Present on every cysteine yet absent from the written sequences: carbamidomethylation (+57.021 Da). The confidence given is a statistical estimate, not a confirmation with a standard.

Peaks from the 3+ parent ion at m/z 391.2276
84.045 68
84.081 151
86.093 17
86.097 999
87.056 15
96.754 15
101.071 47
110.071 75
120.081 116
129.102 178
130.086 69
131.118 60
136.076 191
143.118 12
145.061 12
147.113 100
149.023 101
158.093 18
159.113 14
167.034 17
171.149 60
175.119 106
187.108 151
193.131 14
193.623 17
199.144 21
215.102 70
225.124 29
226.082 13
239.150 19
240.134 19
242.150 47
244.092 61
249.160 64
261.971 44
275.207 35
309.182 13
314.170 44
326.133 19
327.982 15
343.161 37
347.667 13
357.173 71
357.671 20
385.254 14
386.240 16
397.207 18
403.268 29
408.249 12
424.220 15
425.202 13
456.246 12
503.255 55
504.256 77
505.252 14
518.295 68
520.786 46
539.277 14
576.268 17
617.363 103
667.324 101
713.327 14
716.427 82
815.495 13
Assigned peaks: y1 = 147.113; y2 = 275.207; y3 = 403.268; y4 = 518.295; y5 = 617.363; y5²⁺ = 309.182; y6 = 716.427; y7 = 815.495; y7²⁺ = 408.249; b2 = 242.150; b3 = 357.173; b4 = 456.246; y1-H2O = 129.102; y1-NH3 = 130.086; y3-H2O = 385.254; y3-NH3 = 386.240; y3-NH3²⁺ = 193.623; y9-H2O²⁺ = 520.786; b2-NH3 = 225.124; internal VV-CO = 171.149; internal DV-CO = 187.108; internal VV = 199.144; internal DV = 215.102; internal QD = 244.092; internal DVV = 314.170; internal QDV = 343.161; Q-NH3 immonium = 84.045; K-NH3 immonium = 84.081; L/I immonium = 86.097; Q immonium = 101.071
Candidates:
#1 IQDVVVDQKK (prob. 99%)
Molecular formula: C51H90N14O17 | Theoretical neutral mass: 1170.6608 Da | Explained intensity: 66% | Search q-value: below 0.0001 | Protein match: Obg-like ATPase 1 (TRIADDRAFT_30808, B3S896) | Location: 178-187 | Neutral mass: 1170.661 Da

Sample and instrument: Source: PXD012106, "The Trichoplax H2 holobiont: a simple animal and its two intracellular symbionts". The sample originates from Trichoplax sp. H2. Conditions of this sample: material: whole animals. Protease: trypsin. Instrument used: Q Exactive. Fragmentation used: HCD.